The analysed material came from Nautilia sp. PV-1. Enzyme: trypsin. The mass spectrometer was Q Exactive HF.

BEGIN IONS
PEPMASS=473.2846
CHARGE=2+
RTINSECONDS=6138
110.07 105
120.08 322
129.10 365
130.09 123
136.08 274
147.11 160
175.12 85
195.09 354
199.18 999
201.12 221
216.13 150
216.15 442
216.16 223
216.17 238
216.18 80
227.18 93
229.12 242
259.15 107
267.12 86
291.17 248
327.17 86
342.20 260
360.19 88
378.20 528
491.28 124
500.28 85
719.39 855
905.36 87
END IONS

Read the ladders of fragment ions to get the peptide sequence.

With a charge of 2+, the precursor at m/z 473.2846 amounts to 944.555 Da as a neutral molecule.

y series (read from the C-terminus; start 19.018, water plus a proton):
y1 147.11: +128.09 = K
y3 291.17: +144.06 = maybe G + S; order not shown
y4 378.20: +87.03 = S
y5 491.28: +113.08 = L/I
y7 719.39: +228.11 = maybe D + L/I, or E + V, or M + P; order not shown
From the last y ion to the intact peptide (MH+): 226.17 = possibly L/I + L/I

The b series is read from the N-terminus and starts from a proton (1.007):
b2 227.18: +226.17 = possibly L/I + L/I
b3 342.20: +115.02 = D

Joining the ladders at b 342.20 and y 491.28: 113.09 = L/I

Reading, N- to C-terminus: <gap 226.17>DLLS<gap 144.06>K (unresolved stretches are given as masses). L = Leu or Ile.

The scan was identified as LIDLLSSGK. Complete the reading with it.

LI accounts for the 226.17 gap (calc. 226.168).
SG accounts for the 144.06 gap (calc. 144.053).
Whole peptide: calculated 944.554 Da, measured 944.555.

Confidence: firm
Peaks accounted for: y1+ = 147.11; y3+ = 291.17; y4+ = 378.20; y5+ = 491.28; y7+ = 719.39; b2+ = 227.18; b3+ = 342.20; y1-H2O+ = 129.10; y1-NH3+ = 130.09; y4-H2O+ = 360.19; a2+ = 199.18; internal LS = 201.12; internal ID = 229.12